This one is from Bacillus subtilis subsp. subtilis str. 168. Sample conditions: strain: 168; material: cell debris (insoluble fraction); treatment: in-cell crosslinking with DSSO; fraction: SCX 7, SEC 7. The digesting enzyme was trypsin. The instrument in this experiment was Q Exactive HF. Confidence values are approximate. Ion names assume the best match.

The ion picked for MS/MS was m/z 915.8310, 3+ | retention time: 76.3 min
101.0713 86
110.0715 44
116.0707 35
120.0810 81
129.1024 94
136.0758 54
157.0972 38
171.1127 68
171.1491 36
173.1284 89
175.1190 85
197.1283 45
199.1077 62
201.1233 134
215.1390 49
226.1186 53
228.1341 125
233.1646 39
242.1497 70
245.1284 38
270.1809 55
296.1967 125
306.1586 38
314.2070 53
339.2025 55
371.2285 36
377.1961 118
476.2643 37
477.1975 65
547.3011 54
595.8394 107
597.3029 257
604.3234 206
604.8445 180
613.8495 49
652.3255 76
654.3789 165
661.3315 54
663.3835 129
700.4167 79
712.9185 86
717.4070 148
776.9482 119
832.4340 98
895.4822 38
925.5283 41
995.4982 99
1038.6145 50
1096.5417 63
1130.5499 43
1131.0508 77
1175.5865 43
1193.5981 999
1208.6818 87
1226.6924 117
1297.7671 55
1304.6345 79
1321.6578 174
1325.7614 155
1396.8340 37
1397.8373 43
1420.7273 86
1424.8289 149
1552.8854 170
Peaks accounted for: y1 (175.12) | y2 (306.16) | y3 (377.20) | y4 (476.26) | y5 (547.30) | y6 (604.32) | y7 (717.41) | y8 (832.43) | y9 (995.50) | y10 (1096.54) | y11 (1193.60) | y11^2 (597.30) | y12 (1321.66) | y12^2 (661.33) | y13 (1420.73) | b2 (201.12) | b3 (314.21) | b6 (700.42) | b8 (925.53) | b9 (1038.61) | b11 (1226.69) | b11^2 (613.85) | b12 (1325.76) | b12^2 (663.38) | b13 (1424.83) | b13^2 (712.92) | b14 (1552.89) | b14^2 (776.95) | y11-H2O (1175.59) | y12-NH3 (1304.63) | y12-H2O^2 (652.33) | b3-H2O (296.20) | b11-H2O (1208.68) | b11-H2O^2 (604.84) | b12-H2O^2 (654.38) | a2 (173.13) | a12 (1297.77) | a13 (1396.83) | internal IG (171.11) | internal PT (199.11) | internal PQ (226.12) | internal VQ (228.13) | internal QL (242.15) | internal PQL (339.20) | internal PTYD (477.20) | immonium Q (101.07) | immonium Y (136.08) | a13+i (1397.84)
Peptide matches:
1) LSLMVRPQLSTVVQPTYDIGAVAMR (99%)
Mods: none
Mass error: -0.2 ppm
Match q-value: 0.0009
From protein: Catabolite control protein A (ccpA, P25144)
Position in protein: 280-304
Precursor neutral mass: 2744.471 Da
Order taken from the database: L1-S2, M4-R6, P7-Q8, S10-T11